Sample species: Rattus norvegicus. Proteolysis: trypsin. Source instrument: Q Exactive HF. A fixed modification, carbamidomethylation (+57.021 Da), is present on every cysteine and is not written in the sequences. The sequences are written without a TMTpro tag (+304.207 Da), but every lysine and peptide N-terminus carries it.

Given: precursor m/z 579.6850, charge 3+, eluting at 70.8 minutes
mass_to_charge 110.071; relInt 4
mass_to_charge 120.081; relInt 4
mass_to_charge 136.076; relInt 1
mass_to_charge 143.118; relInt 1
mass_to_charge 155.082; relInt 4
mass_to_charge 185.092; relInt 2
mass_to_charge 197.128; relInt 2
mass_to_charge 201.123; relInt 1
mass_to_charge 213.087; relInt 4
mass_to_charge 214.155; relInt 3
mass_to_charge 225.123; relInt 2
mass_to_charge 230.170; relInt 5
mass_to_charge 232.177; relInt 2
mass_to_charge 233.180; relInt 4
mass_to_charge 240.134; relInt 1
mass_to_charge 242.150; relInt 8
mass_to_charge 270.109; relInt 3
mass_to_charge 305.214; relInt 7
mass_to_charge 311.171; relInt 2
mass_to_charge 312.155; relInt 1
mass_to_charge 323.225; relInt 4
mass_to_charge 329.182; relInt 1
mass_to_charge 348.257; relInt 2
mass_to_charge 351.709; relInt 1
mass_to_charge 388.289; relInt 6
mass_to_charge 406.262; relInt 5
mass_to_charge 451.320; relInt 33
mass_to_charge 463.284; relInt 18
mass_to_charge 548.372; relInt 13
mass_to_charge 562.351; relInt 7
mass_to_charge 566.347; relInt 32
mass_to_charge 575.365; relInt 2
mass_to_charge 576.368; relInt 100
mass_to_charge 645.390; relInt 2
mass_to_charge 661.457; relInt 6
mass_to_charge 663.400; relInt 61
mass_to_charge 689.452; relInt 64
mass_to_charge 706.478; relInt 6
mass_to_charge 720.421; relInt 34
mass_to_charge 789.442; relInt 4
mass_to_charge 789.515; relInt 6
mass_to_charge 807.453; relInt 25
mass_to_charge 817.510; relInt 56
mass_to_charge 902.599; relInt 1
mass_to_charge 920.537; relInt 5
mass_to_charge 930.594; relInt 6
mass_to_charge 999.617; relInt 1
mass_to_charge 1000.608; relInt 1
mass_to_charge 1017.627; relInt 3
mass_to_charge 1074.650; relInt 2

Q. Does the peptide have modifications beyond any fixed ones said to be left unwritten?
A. No.

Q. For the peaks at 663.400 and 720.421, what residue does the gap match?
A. The peaks are 57.021 apart, matching glycine (G) with residue mass 57.021.

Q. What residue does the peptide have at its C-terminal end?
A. K (lysine).

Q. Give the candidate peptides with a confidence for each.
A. TGLLQLSGPDK - firm

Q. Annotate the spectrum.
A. internal GP 155.082, internal PD-CO 185.092, internal LS 201.123, internal PD 213.087, internal LQ-CO 214.155, internal LQ 242.150, internal GPD 270.109, whole tag 305.214, internal QLS-H2O 311.171, internal QLS 329.182, y4-H2O++ 351.709, b1 406.262, y1 451.320, b2 463.284, a3 548.372, y2 566.347, b3 576.368, y3-H2O 645.390, a4 661.457, y3 663.400, b4 689.452, y4 720.421, y5-H2O 789.442, a5 789.515, y5 807.453, b5 817.510, a6 902.599, y6 920.537, b6 930.594, b7-H2O 999.617, b7-NH3 1000.608, b7 1017.627, b8 1074.650